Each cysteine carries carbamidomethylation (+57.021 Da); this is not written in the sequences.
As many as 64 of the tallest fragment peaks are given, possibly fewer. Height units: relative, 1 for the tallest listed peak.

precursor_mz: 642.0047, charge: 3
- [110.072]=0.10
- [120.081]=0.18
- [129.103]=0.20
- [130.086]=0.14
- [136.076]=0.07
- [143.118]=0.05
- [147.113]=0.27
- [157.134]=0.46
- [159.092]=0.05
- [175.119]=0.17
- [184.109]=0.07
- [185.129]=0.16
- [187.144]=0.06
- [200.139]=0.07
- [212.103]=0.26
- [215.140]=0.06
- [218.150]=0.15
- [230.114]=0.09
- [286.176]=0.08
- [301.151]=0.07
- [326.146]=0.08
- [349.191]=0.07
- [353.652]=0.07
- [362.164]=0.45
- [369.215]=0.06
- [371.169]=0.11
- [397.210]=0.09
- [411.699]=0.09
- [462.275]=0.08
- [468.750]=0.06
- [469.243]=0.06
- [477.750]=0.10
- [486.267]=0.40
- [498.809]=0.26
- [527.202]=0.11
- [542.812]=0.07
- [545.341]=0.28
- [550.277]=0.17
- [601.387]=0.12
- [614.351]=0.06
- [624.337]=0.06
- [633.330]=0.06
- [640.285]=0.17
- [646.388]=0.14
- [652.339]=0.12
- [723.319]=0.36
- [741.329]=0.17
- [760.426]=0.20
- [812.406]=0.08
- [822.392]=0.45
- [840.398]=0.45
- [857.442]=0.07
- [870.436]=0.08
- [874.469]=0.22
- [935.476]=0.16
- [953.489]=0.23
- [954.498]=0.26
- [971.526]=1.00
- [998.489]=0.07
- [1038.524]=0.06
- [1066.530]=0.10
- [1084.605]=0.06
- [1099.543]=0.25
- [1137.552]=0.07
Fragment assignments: 175.119 = y1+, 545.341 = y5+, 646.388 = y6+, 760.426 = y7+, 874.469 = y8+, 971.526 = y9+, 486.267 = y9++, 1084.605 = y10+, 542.812 = y10++, 527.202 = b4+, 640.285 = b5+, 741.329 = b6+, 371.169 = b6++, 840.398 = b7+, 953.489 = b8+, 857.442 = y8-NH3+, 954.498 = y9-NH3+, 477.750 = y9-NH3++, 723.319 = b6-H2O+, 362.164 = b6-H2O++, 822.392 = b7-H2O+, 411.699 = b7-H2O++, 935.476 = b8-H2O+, 812.406 = a7+, 184.109 = PN-CO internal, 187.144 = LT-CO internal, 212.103 = PN internal, 215.140 = LT internal, 326.146 = PNN internal, 110.072 = imm H, 159.092 = imm W
Candidates:
* HGW[Dioxidation]NLTVLPNNTGSILR, probability 0.85
Modified residues: dioxidation on W3
Molecular formula: C84H134N26O26
Theoretical neutral mass: 1922.9963 Da
Precursor mass error: -2.1 ppm
Intensity explained: 62%
Backbone bonds with an ion: 10 of 16
Organism: Mus musculus
Residues the ladder does not order: H1-N4, G13-L16

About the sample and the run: Taxon: Mus musculus. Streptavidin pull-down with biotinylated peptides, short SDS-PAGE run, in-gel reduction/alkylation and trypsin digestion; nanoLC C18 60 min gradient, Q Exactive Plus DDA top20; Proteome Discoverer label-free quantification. Experimental condition: strain: E14 mouse embryonic stem cells; material: cell lysate; genotype: stable expression of human PADI4; extract: cyclic peptide pull-down. Enzymatic digestion was performed using trypsin. Fragmentation: HCD.